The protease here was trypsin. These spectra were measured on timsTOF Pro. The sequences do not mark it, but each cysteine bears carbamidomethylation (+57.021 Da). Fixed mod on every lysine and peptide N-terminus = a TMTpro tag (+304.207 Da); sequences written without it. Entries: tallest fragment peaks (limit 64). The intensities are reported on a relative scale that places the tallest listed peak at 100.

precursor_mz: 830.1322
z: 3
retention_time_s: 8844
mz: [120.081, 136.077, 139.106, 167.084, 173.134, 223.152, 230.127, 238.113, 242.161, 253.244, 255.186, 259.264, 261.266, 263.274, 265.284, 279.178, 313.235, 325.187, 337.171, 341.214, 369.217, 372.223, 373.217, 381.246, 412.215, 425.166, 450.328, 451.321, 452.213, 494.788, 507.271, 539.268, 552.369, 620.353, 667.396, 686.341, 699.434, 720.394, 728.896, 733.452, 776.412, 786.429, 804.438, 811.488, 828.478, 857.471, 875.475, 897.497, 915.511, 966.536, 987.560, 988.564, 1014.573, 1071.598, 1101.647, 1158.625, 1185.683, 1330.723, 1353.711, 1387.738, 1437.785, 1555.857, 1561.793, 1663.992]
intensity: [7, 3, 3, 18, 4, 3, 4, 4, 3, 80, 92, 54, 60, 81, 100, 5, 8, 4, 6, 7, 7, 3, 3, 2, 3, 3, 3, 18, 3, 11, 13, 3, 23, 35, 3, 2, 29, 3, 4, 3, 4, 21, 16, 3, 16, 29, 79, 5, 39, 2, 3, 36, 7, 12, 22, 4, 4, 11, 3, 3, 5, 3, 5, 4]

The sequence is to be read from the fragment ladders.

Precursor m/z 830.1322 at 3+ works out to 2487.375 Da neutral mass.

y-ion series, C-terminus onward, starting at 19.018 (water plus a proton):
y1 451.321: +432.303 = K(+304.21)
y2 552.369: +101.048 = T
y3 699.434: +147.065 = F
y4 828.478: +129.044 = E
y5 915.511: +87.033 = S
y6 1014.573: +99.062 = V
y7 1071.598: +57.025 = G
y8 1158.625: +87.027 = S
y10 1387.738: +229.113 = a gap, perhaps Q + T
Going from the last y ion to the whole peptide (MH+): 1100.64 = a gap that this step does not resolve

Starting from a proton (1.007), the b series reads from the N-terminus:
b2 507.271: +506.264 = a gap, perhaps D + S, after taking off the terminal +304.21
b3 620.353: +113.082 = L/I
b5 804.438: +184.085 = a gap, perhaps P + S
b6 875.475: +71.037 = A
b7 988.564: +113.089 = L/I
b8 1101.647: +113.083 = L/I

The steps fix (506.264 Da)L(184.085 Da)ALL(229.113 Da)SGVSEFTK, where a mass stands for residues that they leave open. Leu and Ile weigh the same, so both are written L.

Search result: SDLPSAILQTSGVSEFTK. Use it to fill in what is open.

506.264 Da is [+304.2071]-SD, whose residues add up to 506.266.
184.085 Da is PS, whose residues add up to 184.085.
229.113 Da is QT, whose residues add up to 229.106.
The whole peptide comes to 2487.372 Da, against 2487.375 measured.

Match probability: 0.99
Annotated peaks: 451.321 y1, 552.369 y2, 699.434 y3, 828.478 y4, 915.511 y5, 1014.573 y6, 1071.598 y7, 1158.625 y8, 1387.738 y10, 507.271 b2, 620.353 b3, 804.438 b5, 875.475 b6, 988.564 b7, 1101.647 b8, 341.214 y3-H2O^2, 897.497 y5-H2O, 786.429 b5-H2O, 857.471 b6-H2O, 1555.857 b13-H2O, 120.081 immonium F